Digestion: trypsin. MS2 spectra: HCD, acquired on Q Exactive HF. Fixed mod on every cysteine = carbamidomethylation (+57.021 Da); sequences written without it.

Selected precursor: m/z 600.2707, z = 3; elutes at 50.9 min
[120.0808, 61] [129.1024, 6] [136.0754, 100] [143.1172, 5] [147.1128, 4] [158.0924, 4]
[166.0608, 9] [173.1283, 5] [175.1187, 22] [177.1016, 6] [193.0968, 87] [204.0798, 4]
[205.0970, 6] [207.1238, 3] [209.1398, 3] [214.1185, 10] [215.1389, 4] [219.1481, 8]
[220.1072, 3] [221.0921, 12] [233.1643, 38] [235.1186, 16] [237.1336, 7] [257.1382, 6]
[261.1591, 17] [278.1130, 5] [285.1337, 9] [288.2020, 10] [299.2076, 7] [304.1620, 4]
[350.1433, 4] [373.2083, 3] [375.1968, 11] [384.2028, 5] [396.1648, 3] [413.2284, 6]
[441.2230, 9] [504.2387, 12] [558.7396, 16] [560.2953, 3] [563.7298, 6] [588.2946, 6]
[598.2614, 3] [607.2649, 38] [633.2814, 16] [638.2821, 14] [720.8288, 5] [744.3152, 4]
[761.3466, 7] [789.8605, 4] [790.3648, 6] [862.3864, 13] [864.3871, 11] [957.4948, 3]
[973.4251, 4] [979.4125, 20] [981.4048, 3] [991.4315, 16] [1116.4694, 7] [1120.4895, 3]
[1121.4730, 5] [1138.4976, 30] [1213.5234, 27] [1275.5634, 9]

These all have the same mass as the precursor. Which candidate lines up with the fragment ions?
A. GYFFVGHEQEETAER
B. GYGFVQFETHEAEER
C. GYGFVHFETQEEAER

Answer: C
The b and y ion matches total 7 for A, 10 for B and 14 for C.

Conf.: 0.99
Annotated peaks:
mz,ion
175.12,y1
304.16,y2
375.20,y3
504.24,y4
633.28,y5
761.35,y6
862.39,y7
991.43,y8
1138.50,y9
1275.56,y10
638.28,y10 2+
789.86,y13 2+
221.09,b2
278.11,b3
158.09,y1-NH3
744.32,y6-NH3
973.43,y8-H2O
1120.49,y9-H2O
1121.47,y9-NH3
790.36,b7-H2O
193.10,a2
177.10,int(GF-CO)
205.10,int(GF)
209.14,int(VH-CO)
237.13,int(VH)
257.14,int(HF-CO)
285.13,int(HF)
384.20,int(FVH)
441.22,int(GFVH)
120.08,imm. F
136.08,imm. Y